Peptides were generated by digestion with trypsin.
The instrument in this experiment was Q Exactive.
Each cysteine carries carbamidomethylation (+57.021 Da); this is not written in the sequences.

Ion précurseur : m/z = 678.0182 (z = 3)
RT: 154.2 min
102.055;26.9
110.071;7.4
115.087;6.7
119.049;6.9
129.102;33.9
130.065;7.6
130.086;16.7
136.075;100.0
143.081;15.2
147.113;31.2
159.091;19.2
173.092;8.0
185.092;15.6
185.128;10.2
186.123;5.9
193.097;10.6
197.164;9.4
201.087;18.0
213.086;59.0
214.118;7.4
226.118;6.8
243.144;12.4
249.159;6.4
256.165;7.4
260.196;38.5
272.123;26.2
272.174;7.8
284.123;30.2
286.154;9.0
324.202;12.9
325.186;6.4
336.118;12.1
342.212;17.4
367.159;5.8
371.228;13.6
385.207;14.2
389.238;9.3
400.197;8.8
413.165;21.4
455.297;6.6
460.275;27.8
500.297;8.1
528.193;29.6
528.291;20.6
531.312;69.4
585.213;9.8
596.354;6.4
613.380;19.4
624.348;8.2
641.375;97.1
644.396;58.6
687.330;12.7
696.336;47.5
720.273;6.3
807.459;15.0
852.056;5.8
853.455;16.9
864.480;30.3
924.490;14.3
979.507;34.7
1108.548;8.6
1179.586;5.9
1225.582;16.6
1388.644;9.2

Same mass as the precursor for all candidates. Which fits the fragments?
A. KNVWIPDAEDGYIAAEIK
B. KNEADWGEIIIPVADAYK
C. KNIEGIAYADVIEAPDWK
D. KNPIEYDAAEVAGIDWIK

Final answer: A, KNVWIPDAEDGYIAAEIK. Counting the matched b and y ions gives 20 for A, 2 for B, 2 for C and 3 for D.

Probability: 99%
Fragment annotation:
- 102.055: imm. E
- 115.087: int(AA-CO)
- 129.102: y1-H2O
- 130.086: y1-NH3
- 136.075: imm. Y
- 143.081: int(AA)
- 147.113: y1
- 159.091: imm. W
- 173.092: int(AE-CO)
- 185.092: int(PD-CO)
- 185.128: int(IA)
- 186.123: int(NV-CO)
- 201.087: int(AE)
- 213.086: int(PD)
- 214.118: int(NV)
- 226.118: b2-NH3
- 243.144: b2
- 256.165: int(IAA)
- 260.196: y2
- 272.123: int(AAE)
- 284.123: int(PDA)
- 286.154: int(VW)
- 324.202: b3-H2O
- 325.186: b3-NH3
- 336.118: int(DGY)
- 342.212: b3
- 371.228: y3-H2O
- 385.207: int(IAAE)
- 389.238: y3
- 400.197: int(NVW)
- 413.165: int(PDAE)
- 460.275: y4
- 500.297: a4
- 528.193: int(PDAED)
- 528.291: b4
- 531.312: y5
- 585.213: int(PDAEDG)
- 613.380: a5
- 624.348: b5-NH3
- 641.375: b5
- 644.396: y6
- 687.330: y13-H2O(2+)
- 696.336: y13(2+)
- 807.459: y7
- 853.455: b7
- 864.480: y8
- 924.490: b8
- 979.507: y9
- 1108.548: y10
- 1179.586: y11
- 1225.582: b11
- 1388.644: b12